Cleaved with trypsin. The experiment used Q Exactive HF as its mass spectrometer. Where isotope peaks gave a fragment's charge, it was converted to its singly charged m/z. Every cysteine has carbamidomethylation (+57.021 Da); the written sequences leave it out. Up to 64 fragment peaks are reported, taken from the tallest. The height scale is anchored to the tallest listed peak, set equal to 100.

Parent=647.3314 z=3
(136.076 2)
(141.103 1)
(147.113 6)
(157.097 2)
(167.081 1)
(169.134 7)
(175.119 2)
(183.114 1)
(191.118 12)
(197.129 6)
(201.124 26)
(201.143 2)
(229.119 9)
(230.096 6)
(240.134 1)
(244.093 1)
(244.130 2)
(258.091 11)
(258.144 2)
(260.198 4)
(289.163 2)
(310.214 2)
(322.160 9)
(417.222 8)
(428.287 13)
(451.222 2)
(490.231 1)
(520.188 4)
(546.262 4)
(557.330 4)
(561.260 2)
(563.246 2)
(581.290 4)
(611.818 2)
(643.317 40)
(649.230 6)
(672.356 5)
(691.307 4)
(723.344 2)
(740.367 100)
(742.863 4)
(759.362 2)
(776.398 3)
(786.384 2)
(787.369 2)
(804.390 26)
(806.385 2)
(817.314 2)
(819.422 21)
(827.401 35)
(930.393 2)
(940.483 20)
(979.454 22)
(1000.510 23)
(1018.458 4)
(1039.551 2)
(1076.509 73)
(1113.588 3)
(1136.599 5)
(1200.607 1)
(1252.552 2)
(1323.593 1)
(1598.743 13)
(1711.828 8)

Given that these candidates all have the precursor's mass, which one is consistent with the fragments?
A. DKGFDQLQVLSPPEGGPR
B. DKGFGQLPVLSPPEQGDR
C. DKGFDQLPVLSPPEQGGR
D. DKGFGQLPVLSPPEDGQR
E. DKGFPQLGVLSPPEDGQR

C fits best. Count of matched b and y ions: 6 for A, 2 for B, 19 for C, 3 for D and 3 for E.

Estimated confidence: 99%
Identified fragments: PV-CO internal at 169.134; y1+ at 175.119; LS-H2O internal at 183.114; PV internal at 197.129; LS internal at 201.124; DQ internal at 244.093; b2+ at 244.130; y3+ at 289.163; LPV internal at 310.214; y6++ at 322.160; y4+ at 417.222; b8++ at 451.222; y5+ at 546.262; b5+ at 563.246; y6+ at 643.317; b6+ at 691.307; y7-NH3+ at 723.344; y7+ at 740.367; a7+ at 776.398; b7-H2O+ at 786.384; b7-NH3+ at 787.369; b7+ at 804.390; y8+ at 827.401; y9+ at 940.483; b9+ at 1000.510; y10+ at 1039.551; b10+ at 1113.588; y11+ at 1136.599; b11+ at 1200.607